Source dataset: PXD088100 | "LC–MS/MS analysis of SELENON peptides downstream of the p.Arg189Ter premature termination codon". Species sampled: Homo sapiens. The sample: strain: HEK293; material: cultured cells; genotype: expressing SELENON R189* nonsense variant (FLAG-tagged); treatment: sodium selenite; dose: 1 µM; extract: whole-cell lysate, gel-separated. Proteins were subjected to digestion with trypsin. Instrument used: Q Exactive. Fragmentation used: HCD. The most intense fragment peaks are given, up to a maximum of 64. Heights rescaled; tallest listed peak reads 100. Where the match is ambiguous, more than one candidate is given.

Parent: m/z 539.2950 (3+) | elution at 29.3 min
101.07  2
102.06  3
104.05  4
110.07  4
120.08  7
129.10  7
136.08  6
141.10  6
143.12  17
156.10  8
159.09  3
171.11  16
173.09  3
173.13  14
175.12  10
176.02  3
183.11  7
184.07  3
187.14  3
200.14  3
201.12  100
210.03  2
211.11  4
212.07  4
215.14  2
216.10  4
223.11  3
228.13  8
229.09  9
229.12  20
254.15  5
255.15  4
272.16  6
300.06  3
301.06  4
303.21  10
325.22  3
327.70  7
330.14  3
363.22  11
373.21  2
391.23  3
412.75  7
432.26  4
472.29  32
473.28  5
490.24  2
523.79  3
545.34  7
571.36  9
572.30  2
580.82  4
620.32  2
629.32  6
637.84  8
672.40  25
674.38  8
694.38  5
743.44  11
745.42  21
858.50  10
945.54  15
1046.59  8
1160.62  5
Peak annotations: 175.12: y1; 303.21: y2; 432.26: y3; 545.34: y4; 674.38: y5; 745.42: y6; 373.21: y6++; 858.50: y7; 945.54: y8; 473.28: y8++; 1046.59: y9; 523.79: y9++; 1160.62: y10; 580.82: y10++; 637.84: y11++; 694.38: y12++; 229.12: b2; 572.30: y10-NH3++; 629.32: y11-NH3++; 211.11: b2-H2O; 201.12: a2; 200.14: IN-CO internal; 216.10: NT internal; 228.13: IN internal; 229.09: NN internal; 254.15: SLA-H2O internal; 272.16: SLA internal; 330.14: NNT internal; 102.06: Imm-E
Likeliest peptide: DIINNTSLAELEKR - 99%
PTMs: none
Calculated mass: 1614.8577 Da
Share of listed intensity explained: 55%
Cleavages seen: 12 of 13
Protein match: Poly(A)-specific ribonuclease PARN (PARN, O95453)
Measured neutral mass: 1614.863 Da